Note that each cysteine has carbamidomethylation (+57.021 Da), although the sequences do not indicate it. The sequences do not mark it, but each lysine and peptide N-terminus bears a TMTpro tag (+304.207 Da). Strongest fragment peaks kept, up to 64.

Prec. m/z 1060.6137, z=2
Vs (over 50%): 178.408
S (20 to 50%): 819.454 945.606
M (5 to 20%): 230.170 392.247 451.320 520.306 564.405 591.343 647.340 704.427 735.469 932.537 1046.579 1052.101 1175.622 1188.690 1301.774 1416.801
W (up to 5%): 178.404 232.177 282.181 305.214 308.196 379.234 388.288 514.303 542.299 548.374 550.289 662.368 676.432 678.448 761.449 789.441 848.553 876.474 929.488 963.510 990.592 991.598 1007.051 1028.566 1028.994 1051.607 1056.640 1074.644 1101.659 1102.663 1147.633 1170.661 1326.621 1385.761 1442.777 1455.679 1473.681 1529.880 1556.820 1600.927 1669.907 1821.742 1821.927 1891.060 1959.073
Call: SQAIDINEPIGNLK
Confidence in the match: 0.99
Monoisotopic mass: 2119.2134 Da; Intensity explained: 53%; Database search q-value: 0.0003; Measured neutral mass: 2119.213 Da; Order not shown by the fragments: none
Marked peaks: 305.214 tag ion; 392.247 b(1); 451.320 y(1); 520.306 b(2); 564.405 y(2); 591.343 b(3); 676.432 a(4); 678.448 y(3); 704.427 b(4); 735.469 y(4); 819.454 b(5); 848.553 y(5); 932.537 b(6); 945.606 y(6); 1028.566 b(7)-18; 1046.579 b(7); 1051.607 prec-18^2; 1052.101 prec-17^2; 1056.640 y(7)-18; 1074.644 y(7); 1147.633 a(8); 1175.622 b(8); 1188.690 y(8); 1301.774 y(9); 1385.761 b(10); 1416.801 y(10); 1442.777 b(11); 1529.880 y(11); 1556.820 b(12); 1600.927 y(12); 1669.907 b(13)

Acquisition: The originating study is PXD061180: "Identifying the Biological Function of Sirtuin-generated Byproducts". Species of origin: Homo sapiens. Experimental condition: strain: HCT116; material: cell lysate; extract: soluble fraction after 48-58 °C heat gradient; multiplexed treatments: water control, O-acetyl-ADP-ribose, ADP-ribose, nicotinamide, NAD, AMP (1 mM each). The digesting enzyme was trypsin. Acquisition details: instrument Orbitrap Fusion Lumos, fragmentation HCD.